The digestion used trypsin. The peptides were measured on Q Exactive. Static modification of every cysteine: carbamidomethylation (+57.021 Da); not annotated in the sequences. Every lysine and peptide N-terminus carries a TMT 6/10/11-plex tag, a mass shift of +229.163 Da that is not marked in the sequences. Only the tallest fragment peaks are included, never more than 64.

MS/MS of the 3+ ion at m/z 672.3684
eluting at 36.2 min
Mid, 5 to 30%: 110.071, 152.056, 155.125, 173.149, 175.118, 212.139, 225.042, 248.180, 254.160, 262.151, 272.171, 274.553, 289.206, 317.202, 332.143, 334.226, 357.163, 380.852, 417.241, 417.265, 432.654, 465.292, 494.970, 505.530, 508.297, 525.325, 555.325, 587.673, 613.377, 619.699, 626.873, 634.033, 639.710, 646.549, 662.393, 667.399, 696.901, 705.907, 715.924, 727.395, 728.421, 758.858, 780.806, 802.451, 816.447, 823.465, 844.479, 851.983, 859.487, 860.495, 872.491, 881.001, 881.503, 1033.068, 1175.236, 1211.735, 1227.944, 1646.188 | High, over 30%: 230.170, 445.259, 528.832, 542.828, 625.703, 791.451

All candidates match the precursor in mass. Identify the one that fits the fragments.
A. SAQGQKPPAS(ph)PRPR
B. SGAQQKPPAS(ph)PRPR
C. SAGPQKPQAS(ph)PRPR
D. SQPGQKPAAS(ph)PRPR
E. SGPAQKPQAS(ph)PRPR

D, SQPGQKPAAS(ph)PRPR.

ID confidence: high
Matched peaks: 175.12 y1, 230.17 cleaved tag, 254.16 y2-H2O, 272.17 y2, 289.21 a1, 317.20 b1, 417.24 y8-H3PO4^2+, 417.27 a2, 445.26 b2, 508.30 y4-NH3, 525.33 y4, 542.83 b6^2+, 626.87 b8^2+, 639.71 precursor-H3PO4^3+, 662.39 b9^2+, 696.90 b10-H3PO4^2+, 727.40 b5